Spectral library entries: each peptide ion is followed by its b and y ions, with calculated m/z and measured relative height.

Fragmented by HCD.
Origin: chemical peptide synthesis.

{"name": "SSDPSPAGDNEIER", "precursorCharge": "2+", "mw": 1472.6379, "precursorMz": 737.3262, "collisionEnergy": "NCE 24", "mzs": [175.071, 175.119, 290.098, 304.162, 387.151, 417.246, 474.183, 500.738, 544.254, 592.781, 642.273, 650.294, 660.331, 693.810, 699.294, 775.358, 832.380, 903.417, 1000.469, 1087.501, 1184.554, 1299.581], "intensities": [1, 2, 8, 3, 4, 2, 15, 29, 4, 100, 5, 27, 3, 1, 2, 2, 11, 4, 44, 7, 10, 2], "assignment": ["b2", "y1", "b3", "y2", "b4", "y3", "b5", "y9(2+)", "y10(2+)", "y11(2+)", "b7", "y12(2+)", "y5", "y13(2+)", "b8", "y6", "y7", "y8", "y9", "y10", "y11", "y12"]}

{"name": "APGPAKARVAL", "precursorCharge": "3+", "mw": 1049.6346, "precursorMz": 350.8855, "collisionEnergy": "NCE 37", "mzs": [132.102, 169.097, 203.139, 226.119, 323.171, 329.224, 364.742, 413.269, 424.759, 441.780, 458.309, 490.306, 529.346, 657.441, 728.478, 825.531, 882.552], "intensities": [17, 16, 6, 13, 9, 6, 4, 22, 4, 31, 13, 3, 88, 71, 100, 20, 38], "assignment": ["y1", "b2", "y2", "b3", "b4", "y6(2+)", "y7(2+)", "y8(2+)", "b9(2+)", "y9(2+)", "y4", "y10(2+)", "y5", "y6", "y7", "y8", "y9"]}

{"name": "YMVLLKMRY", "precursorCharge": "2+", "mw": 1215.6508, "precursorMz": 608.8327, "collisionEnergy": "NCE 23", "mzs": [182.081, 295.111, 338.182, 394.180, 461.781, 469.223, 507.264, 518.296, 527.301, 597.318, 620.348, 710.402, 823.486, 922.554], "intensities": [27, 82, 9, 64, 100, 36, 36, 55, 73, 73, 18, 82, 91, 91], "assignment": ["y1", "b2", "y2", "b3", "y7(2+)", "y3", "b4", "b8(2+)", "y8(2+)", "y4", "b5", "y5", "y6", "y7"]}

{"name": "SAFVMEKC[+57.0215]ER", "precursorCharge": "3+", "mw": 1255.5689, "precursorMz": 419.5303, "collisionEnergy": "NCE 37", "mzs": [159.076, 175.119, 296.647, 304.162, 306.145, 361.169, 426.689, 464.192, 476.223, 477.215, 549.757, 592.287, 721.330, 852.370, 951.439, 953.422], "intensities": [35, 43, 9, 12, 5, 6, 30, 51, 11, 1, 2, 81, 80, 100, 14, 3], "assignment": ["b2", "y1", "y4(2+)", "y2", "b3", "y5(2+)", "y6(2+)", "y3", "y7(2+)", "b8(2+)", "y8(2+)", "y4", "y5", "y6", "y7", "b8"]}

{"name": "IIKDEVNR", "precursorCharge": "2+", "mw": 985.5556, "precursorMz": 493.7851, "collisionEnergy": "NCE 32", "mzs": [175.119, 227.175, 289.162, 380.701, 388.230, 437.243, 470.297, 517.273, 632.300, 760.395, 873.479], "intensities": [5, 11, 3, 65, 7, 25, 2, 23, 67, 100, 12], "assignment": ["y1", "b2", "y2", "y6(2+)", "y3", "y7(2+)", "b4", "y4", "y5", "y6", "y7"]}

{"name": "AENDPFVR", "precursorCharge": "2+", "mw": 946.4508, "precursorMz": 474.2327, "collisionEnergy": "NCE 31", "mzs": [175.119, 201.087, 259.658, 274.187, 315.130, 421.256, 430.157, 518.309, 633.336, 747.378, 876.421], "intensities": [10, 25, 7, 4, 3, 7, 3, 100, 10, 45, 3], "assignment": ["y1", "b2", "y4(2+)", "y2", "b3", "y3", "b4", "y4", "y5", "y6", "y7"]}

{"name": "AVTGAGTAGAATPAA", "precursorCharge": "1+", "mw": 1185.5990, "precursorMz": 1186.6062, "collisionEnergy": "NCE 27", "mzs": [258.145, 359.193, 400.219, 457.241, 558.288, 629.325, 686.347, 730.373, 757.384, 787.394, 828.421, 858.432, 929.469, 1097.559], "intensities": [55, 19, 15, 12, 40, 52, 37, 6, 83, 10, 80, 11, 100, 7], "assignment": ["y3", "y4", "b5", "b6", "y7", "y8", "b9", "y9", "b10", "y10", "b11", "y11", "b12", "b14"]}

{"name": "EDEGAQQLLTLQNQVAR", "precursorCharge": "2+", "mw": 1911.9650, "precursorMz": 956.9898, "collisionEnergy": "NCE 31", "mzs": [175.119, 245.077, 246.156, 345.224, 473.283, 502.178, 587.326, 630.237, 715.385, 758.295, 828.469, 871.379, 892.469, 929.516, 984.463, 1042.600, 1155.684, 1283.743, 1411.802, 1539.860], "intensities": [22, 6, 11, 8, 8, 10, 22, 8, 41, 8, 44, 11, 5, 100, 6, 83, 62, 43, 19, 5], "assignment": ["y1", "b2", "y2", "y3", "y4", "b5", "y5", "b6", "y6", "b7", "y7", "b8", "y16(2+)", "y8", "b9", "y9", "y10", "y11", "y12", "y14"]}

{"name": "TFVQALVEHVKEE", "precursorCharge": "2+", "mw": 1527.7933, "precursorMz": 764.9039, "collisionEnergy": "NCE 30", "mzs": [148.060, 249.123, 277.103, 348.192, 405.198, 476.250, 504.266, 547.287, 591.312, 640.846, 641.325, 660.372, 691.377, 759.440, 770.368, 869.436, 888.483, 982.520, 1025.542, 1053.557, 1124.610, 1181.616, 1252.705, 1280.684], "intensities": [9, 100, 6, 24, 31, 9, 8, 14, 8, 19, 29, 7, 10, 4, 21, 21, 8, 23, 4, 30, 7, 21, 4, 15], "assignment": ["y1", "b2", "y2", "b3", "y3", "b4", "y4", "b5", "y10(2+)", "y11(2+)", "y5", "b6", "b12(2+)", "b7", "y6", "y7", "b8", "y8", "b9", "y9", "b10", "y10", "b11", "y11"]}

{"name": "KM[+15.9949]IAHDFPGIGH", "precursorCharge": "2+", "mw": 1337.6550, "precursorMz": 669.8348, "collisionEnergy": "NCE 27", "mzs": [156.077, 213.098, 276.138, 326.182, 383.204, 389.222, 440.209, 460.259, 475.728, 480.257, 507.247, 532.270, 563.789, 592.300, 597.318, 605.787, 627.325, 712.345, 742.352, 859.413, 879.411, 950.448, 1013.487, 1063.532, 1126.571, 1183.593, 1210.567], "intensities": [95, 100, 8, 8, 11, 8, 3, 11, 3, 62, 8, 5, 5, 8, 8, 30, 35, 22, 14, 27, 27, 19, 5, 22, 24, 27, 3], "assignment": ["y1", "y2", "b2", "y3", "y4", "b3", "y8(2+)", "b4", "y9(2+)", "y5", "b9(2+)", "y10(2+)", "b10(2+)", "b11(2+)", "b5", "y11(2+)", "y6", "b6", "y7", "b7", "y8", "y9", "b9", "y10", "b10", "b11", "y11"]}

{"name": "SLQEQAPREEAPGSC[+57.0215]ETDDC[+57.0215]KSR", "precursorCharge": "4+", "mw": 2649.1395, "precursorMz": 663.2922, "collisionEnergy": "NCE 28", "mzs": [175.119, 201.123, 262.151, 275.642, 329.182, 333.155, 441.193, 458.225, 471.191, 505.714, 550.277, 585.729, 629.245, 632.932, 657.320, 657.756, 665.283, 688.962, 706.282, 731.648, 741.801, 774.662, 780.331, 817.348, 881.378, 997.421, 1010.421, 1032.939, 1096.968, 1170.451, 1257.483, 1314.505, 1411.558], "intensities": [2, 30, 2, 8, 9, 7, 8, 2, 19, 1, 7, 9, 8, 2, 4, 2, 48, 31, 66, 40, 10, 72, 11, 100, 17, 14, 10, 8, 10, 6, 2, 2, 1], "assignment": ["y1", "b2", "y2", "y4(2+)", "b3", "y5(2+)", "y7(2+)", "b4", "y12(3+)", "y8(2+)", "y4", "y9(2+)", "y10(2+)", "y16(3+)", "b6", "y11(2+)", "y17(3+)", "y18(3+)", "y12(2+)", "y19(3+)", "y13(2+)", "y20(3+)", "y6", "y21(3+)", "y7", "y17(2+)", "y8", "y18(2+)", "y19(2+)", "y9", "y10", "y11", "y12"]}

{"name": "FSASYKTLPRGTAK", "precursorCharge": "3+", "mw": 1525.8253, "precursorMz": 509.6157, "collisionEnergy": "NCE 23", "mzs": [147.113, 235.108, 422.256, 486.303, 567.835, 611.351, 646.870, 690.386], "intensities": [12, 44, 6, 12, 19, 38, 100, 62], "assignment": ["y1", "b2", "y8(2+)", "y9(2+)", "y10(2+)", "y11(2+)", "y12(2+)", "y13(2+)"]}